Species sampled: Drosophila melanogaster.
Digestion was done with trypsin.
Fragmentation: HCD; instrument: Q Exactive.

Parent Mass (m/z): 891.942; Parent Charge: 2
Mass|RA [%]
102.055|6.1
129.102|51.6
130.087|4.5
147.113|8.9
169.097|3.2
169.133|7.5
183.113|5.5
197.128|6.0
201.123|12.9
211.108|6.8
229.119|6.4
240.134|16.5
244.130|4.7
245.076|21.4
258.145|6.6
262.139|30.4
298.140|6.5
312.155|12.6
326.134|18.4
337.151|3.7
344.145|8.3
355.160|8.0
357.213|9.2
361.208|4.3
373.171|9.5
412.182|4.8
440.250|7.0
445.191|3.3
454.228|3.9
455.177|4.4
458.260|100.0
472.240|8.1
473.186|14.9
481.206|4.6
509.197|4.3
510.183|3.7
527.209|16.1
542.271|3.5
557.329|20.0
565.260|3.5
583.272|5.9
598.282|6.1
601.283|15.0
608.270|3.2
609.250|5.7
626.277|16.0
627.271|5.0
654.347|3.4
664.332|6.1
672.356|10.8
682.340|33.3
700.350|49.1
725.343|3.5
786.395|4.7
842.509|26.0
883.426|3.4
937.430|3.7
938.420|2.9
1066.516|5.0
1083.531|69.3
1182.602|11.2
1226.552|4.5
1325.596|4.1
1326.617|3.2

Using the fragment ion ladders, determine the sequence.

For precursor m/z 891.942 and charge 2+: neutral mass 1781.869 Da.

Reading the y ions from the C-terminus, with water plus a proton (19.018) as the start:
y1 147.113: +128.095 = K
y2 262.139: +115.026 = D
y3 361.208: +99.069 = V
y4 458.260: +97.052 = P
y5 557.329: +99.069 = V
y6 672.356: +115.027 = D
y7 786.395: +114.039 = N
y(n) 1083.531: +297.136 = a gap, not read here
y(n) 1182.602: +99.071 = V
Mass difference, last y ion to MH+: 600.27 = a gap, not read here

b ions, from the N-terminus, starting at a proton (1.007):
b2 229.119: +228.112 = a gap, perhaps D + L/I, or E + V, or M + P
b3 344.145: +115.026 = D
b4 473.186: +129.041 = E
b5 601.283: +128.097 = K
b6 700.350: +99.067 = V
b(n) 1226.552: +526.202 = a gap, not read here

These steps get as far as [228.112]DEKV[297.136]NDVPVDK, leaving the gaps open.

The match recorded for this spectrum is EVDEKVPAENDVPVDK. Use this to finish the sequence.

EV weighs 228.111, for the gap of 228.112.
PAE weighs 297.132, for the gap of 297.136.
Whole peptide: calculated 1781.868 Da, measured 1781.869.

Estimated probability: 99%
Labelled peaks:
102.06 a1
129.10 y1-H2O
130.09 y1-NH3
147.11 y1
169.10 internal PA
169.13 internal VP-CO
197.13 internal VP
201.12 a2
211.11 b2-H2O
229.12 b2
240.13 internal EK-H2O
244.13 y2-H2O
245.08 internal DE
258.15 internal EK
262.14 y2
298.14 internal PAE
312.16 internal DVP
326.13 b3-H2O
344.15 b3
355.16 internal DEK-H2O
357.21 internal EKV
361.21 y3
373.17 internal DEK
412.18 internal PAEN
440.25 y4-H2O
445.19 a4
455.18 b4-H2O
458.26 y4
472.24 internal VDEK
473.19 b4
527.21 internal PAEND
542.27 y10++
557.33 y5
583.27 b5-H2O
601.28 b5
626.28 internal PAENDV
654.35 y6-H2O
672.36 y6
682.34 b6-H2O
700.35 b6
786.40 y7
883.43 prec-NH3++
1083.53 y10
1182.60 y11
1226.55 b11